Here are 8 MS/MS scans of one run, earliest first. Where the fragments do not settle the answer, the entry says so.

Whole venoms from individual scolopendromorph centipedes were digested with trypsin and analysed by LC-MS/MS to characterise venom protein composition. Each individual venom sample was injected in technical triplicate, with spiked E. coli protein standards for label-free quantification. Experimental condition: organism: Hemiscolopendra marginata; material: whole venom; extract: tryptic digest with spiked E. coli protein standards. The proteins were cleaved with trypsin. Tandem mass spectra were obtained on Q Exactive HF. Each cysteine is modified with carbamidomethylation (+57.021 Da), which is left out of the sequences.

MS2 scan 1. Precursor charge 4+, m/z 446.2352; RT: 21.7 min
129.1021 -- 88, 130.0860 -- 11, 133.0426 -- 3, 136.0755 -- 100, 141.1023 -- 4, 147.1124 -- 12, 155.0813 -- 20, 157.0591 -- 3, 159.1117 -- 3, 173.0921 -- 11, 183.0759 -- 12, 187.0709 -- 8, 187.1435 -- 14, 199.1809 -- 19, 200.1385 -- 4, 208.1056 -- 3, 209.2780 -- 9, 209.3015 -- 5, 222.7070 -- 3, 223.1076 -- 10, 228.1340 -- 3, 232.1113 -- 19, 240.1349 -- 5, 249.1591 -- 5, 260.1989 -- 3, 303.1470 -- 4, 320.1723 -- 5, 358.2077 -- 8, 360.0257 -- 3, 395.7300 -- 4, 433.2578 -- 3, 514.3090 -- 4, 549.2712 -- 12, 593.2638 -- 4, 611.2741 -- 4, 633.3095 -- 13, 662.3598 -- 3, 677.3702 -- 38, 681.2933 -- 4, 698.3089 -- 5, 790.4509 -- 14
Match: EAGEKNSYIIYRPGGK (confidence 0.90)
Mass error: +0.5 ppm; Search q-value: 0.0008; Neutral mass: 1780.912 Da; Order not shown by the fragments: E1-I9, P13-G15
Assigned peaks:
y(1)-H2O: 129.10
y(1)-NH3: 130.09
imm. Y: 136.08
y(1): 147.11
int. PG: 155.08
a(2): 173.09
b(2)-H2O: 183.08
int. GE: 187.07
int. YR: 320.17
y(4): 358.21
y(7)++: 395.73
int. IYR: 433.26
y(5): 514.31
b(6)-H2O: 611.27
y(6): 677.37
b(7)-H2O: 698.31
y(7): 790.45

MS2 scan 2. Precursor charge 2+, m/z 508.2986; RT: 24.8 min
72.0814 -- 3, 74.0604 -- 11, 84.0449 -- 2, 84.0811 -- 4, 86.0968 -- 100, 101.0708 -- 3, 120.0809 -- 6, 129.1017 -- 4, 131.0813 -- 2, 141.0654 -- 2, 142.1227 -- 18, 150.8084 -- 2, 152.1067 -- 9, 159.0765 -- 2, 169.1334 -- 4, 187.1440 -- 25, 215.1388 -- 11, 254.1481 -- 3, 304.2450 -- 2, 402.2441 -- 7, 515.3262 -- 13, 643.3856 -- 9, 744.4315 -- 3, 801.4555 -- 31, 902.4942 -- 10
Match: unknown
Neutral mass: 1014.583 Da

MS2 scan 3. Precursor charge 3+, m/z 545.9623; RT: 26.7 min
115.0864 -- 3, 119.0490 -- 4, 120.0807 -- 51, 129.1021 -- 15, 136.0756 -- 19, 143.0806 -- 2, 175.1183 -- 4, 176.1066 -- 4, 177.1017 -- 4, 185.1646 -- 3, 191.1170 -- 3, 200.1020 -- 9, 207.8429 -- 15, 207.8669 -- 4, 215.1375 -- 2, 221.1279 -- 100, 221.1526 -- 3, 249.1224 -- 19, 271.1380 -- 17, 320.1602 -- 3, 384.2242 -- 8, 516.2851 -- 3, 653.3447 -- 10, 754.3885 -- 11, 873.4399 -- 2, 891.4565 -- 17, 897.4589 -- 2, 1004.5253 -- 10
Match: not identified
Neutral mass: 1634.865 Da

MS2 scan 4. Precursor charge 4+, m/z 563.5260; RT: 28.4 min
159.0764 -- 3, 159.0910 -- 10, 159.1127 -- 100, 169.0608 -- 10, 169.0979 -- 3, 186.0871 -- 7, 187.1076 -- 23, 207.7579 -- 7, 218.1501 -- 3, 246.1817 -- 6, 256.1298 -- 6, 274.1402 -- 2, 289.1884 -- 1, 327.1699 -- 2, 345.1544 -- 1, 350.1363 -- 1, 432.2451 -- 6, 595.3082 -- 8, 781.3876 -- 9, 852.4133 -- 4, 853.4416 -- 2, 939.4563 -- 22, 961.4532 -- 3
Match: GQPPASNMKELHWDEEIAAK (confidence 0.60)
Neutral mass: 2250.075 Da
Assigned peaks:
imm. W: 159.09
b(2)-NH3: 169.06
b(2): 186.09
y(2): 218.15
y(3): 289.19
y(8): 961.45
Apparently also in the isolation window: SVSAWYGEVK (2+), giving b(2) 187.11, y(2) 246.18, b(3) 274.14, y(4) 432.25, y(5) 595.31, y(6) 781.39, y(8) 939.46

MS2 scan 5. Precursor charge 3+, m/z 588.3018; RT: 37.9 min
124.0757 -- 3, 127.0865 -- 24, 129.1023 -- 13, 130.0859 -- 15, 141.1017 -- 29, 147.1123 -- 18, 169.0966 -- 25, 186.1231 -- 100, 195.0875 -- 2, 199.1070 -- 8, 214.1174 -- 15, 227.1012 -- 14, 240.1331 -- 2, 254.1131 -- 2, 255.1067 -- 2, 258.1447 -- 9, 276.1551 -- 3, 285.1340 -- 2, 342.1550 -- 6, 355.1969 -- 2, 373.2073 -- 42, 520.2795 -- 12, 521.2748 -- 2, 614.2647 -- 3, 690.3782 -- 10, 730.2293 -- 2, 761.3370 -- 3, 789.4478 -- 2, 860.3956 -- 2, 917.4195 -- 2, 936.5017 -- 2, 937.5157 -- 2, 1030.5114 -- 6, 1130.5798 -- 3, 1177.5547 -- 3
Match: NVGSQFGHFVGIFPEK (confidence 0.99)
Mass error: -0.2 ppm; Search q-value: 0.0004; Neutral mass: 1761.884 Da; Order not shown by the fragments: N1-V2, G3-F9, G11-I12
Assigned peaks:
y(1)-H2O: 129.10
y(1)-NH3: 130.09
y(1): 147.11
a(2): 186.12
int. GH: 195.09
int. PE-CO: 199.11
b(2): 214.12
int. PE: 227.10
b(3)-NH3: 254.11
y(2)-H2O: 258.14
y(2): 276.16
int. HF: 285.13
int. FGH: 342.16
y(3)-H2O: 355.20
y(3): 373.21
y(4): 520.28
y(6): 690.38
y(7): 789.45

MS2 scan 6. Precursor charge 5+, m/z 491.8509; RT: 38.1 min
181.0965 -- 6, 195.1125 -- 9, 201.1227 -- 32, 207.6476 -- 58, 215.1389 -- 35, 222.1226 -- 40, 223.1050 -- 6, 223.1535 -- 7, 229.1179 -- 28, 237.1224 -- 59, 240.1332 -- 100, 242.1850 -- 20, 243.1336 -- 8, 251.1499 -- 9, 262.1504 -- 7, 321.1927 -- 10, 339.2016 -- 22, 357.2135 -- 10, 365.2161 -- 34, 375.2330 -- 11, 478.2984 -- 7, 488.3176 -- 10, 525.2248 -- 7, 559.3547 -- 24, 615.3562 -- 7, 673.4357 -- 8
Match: IEKVEILRDFYCNCHIKFA (confidence 0.90)
Mass error: -0.3 ppm; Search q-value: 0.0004; Neutral mass: 2454.218 Da; Order not shown by the fragments: I1-E2, K3-Y11, C12-C14, F18-A19
Assigned peaks:
a(2): 215.14
y(2): 237.12
b(2): 243.13
int. EKV-H2O: 339.20
int. EKV: 357.21
y(3): 365.22
y(4): 478.30
y(8)++: 525.22
y(5): 615.36

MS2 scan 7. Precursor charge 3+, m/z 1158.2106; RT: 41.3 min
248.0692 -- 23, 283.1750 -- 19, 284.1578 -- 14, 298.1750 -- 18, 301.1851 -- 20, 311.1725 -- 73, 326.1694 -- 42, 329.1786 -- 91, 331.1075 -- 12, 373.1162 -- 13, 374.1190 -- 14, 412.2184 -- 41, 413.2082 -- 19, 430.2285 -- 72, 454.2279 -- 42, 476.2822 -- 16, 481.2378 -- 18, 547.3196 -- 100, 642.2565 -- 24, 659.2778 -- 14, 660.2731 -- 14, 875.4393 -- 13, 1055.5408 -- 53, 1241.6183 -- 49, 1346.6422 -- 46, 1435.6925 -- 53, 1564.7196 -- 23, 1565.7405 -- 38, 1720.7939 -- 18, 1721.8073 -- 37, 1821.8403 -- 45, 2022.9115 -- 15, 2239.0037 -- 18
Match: no peptide assigned
Neutral mass: 3471.610 Da

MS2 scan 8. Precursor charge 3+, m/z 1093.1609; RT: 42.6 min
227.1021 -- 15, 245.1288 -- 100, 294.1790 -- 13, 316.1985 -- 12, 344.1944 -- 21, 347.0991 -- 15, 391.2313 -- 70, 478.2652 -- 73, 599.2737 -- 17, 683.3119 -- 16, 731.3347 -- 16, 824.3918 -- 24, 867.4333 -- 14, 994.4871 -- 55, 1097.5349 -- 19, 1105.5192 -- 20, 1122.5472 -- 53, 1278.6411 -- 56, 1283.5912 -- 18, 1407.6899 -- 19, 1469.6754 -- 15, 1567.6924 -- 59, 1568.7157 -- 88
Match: unassigned
Neutral mass: 3276.461 Da